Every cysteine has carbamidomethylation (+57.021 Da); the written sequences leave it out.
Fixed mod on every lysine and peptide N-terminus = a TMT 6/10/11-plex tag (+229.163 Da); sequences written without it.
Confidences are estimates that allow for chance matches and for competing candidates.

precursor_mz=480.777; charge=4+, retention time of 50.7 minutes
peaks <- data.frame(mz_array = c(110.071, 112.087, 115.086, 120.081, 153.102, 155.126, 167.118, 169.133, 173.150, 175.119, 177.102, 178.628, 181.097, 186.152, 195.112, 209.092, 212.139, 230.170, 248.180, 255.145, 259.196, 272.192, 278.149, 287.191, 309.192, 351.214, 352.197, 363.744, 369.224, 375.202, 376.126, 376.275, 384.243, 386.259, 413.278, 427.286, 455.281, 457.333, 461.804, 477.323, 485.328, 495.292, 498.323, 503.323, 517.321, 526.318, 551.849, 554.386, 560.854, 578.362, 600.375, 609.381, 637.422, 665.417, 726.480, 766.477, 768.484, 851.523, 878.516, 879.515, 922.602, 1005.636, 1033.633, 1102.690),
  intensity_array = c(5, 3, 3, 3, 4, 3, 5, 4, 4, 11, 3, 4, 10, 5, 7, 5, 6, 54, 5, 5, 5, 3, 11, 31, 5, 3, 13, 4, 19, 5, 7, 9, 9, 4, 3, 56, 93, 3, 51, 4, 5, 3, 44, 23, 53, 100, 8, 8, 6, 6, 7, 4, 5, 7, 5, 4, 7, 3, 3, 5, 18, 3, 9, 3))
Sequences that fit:
* GPAAPPPT(ph)PVKPPR, 99%
Modified residues: phosphorylation on T8
Calculated monoisotopic mass: 1919.0800 Da
Intensity explained: 73%
Bond coverage: 9 of 13
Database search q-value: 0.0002
From protein: Caveolae-associated protein 3 (CAVIN3, Q969G5)
Position in protein: 198-211
Protein's organism: Homo sapiens
Measured neutral mass: 1919.079 Da
Order not shown by the fragments: P5-T8
Peaks accounted for:
  526.32 b4
  455.28 b3
  427.29 a3
  230.17 cleaved tag
  461.80 y6++
  498.32 a4
  287.19 b1
  503.32 y7-H3PO4++
  369.22 y3
  922.60 y6
  352.20 y3-NH3
  175.12 y1
  384.24 b2
  554.39 int PVK
  551.85 y8-H3PO4++
  376.13 int PPT(ph)
  195.11 int PP
  600.38 y9-H3PO4++
  726.48 y4
  259.20 a1
  167.12 int PP-CO
  255.15 y2-NH3
  363.74 y4++
  1102.69 y8-H3PO4
  112.09 immonium R-NH3
  1005.64 y7-H3PO4
  457.33 int VK
  351.21 y3-H2O
  413.28 y5++

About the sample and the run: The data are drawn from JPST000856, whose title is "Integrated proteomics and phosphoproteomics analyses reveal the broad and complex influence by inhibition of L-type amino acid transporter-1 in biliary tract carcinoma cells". In terms of species, the sample is from Homo sapiens. Experimental condition: strain: HuCCT1; material: biliary tract cancer cells; extract: IMAC phosphopeptide enrichment. Peptides were generated by digestion with trypsin. Measured on Q Exactive.